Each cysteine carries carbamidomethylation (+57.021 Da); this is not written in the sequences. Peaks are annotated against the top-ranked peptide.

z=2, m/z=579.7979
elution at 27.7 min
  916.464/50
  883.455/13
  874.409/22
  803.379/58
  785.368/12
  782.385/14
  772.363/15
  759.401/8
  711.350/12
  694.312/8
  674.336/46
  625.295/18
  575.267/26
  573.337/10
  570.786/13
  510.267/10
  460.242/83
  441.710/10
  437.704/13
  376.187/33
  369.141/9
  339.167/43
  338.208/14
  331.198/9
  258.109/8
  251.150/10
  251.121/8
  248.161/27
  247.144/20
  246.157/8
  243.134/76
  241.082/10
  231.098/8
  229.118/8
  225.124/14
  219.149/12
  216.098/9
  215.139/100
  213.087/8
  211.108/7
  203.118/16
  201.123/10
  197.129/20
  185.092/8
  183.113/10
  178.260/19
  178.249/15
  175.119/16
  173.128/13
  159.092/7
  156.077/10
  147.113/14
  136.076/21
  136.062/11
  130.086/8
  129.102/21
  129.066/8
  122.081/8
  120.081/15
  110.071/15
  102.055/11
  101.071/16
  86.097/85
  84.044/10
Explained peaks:
- 147.113: y1
- 248.161: y2
- 460.242: y4
- 575.267: y5
- 674.336: y6
- 803.379: y7
- 916.464: y8
- 243.134: b2
- 129.102: y1-H2O
- 130.086: y1-NH3
- 785.368: y7-H2O
- 225.124: b2-H2O
- 338.208: b3-H2O
- 102.055: a1
- 215.139: a2
- 185.092: internal DP-CO
- 201.123: internal EV-CO
- 211.108: internal EV-H2O
- 213.087: internal DP
- 229.118: internal EV
- 84.044: imm(E-H2O)
- 86.097: imm(L/I)
Assignment: EIIEVDPDTK (prob. 99%)
Formula: C50H83N11O20; Monoisotopic mass: 1157.5816 Da; Matched intensity: 55%; Protein match: Small ribosomal subunit protein eS17 (RPS17, P08708); Position in protein: 94-103; Cleavage: one end was not made by the enzyme; Order not shown by the fragments: E1-I2, P7-D8

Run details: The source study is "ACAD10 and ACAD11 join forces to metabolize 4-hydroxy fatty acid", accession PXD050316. Source species: Homo sapiens. Experimental condition: material: cell lysate affinity pull-down; extract: anti-HA pull-down. Protease: trypsin. Which instrument and fragmentation? Orbitrap Fusion Lumos and HCD.